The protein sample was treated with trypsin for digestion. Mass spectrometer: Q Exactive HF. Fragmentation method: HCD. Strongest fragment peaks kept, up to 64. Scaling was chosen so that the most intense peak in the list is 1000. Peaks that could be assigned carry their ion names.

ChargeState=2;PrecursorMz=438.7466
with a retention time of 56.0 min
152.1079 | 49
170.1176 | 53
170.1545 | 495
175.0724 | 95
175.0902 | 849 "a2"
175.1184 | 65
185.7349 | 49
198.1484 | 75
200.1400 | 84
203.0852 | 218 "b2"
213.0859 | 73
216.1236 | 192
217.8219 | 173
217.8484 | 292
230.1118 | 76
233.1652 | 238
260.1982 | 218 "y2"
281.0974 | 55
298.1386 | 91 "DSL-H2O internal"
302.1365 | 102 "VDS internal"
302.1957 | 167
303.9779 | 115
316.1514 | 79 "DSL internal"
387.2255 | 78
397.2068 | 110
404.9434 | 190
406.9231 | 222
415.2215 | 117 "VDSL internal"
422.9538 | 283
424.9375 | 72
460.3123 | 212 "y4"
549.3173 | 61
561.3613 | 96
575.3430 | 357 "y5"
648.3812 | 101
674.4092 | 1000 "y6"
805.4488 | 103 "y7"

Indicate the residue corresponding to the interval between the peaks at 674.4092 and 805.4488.
The peaks are 131.0396 apart, matching methionine (M) with residue mass 131.0405.

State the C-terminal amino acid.
Lysine (K)

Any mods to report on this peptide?
Nope.

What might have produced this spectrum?
AMVDSLIK
Match probability: 0.99

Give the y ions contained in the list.
y2, y4, y5, y6 and y7.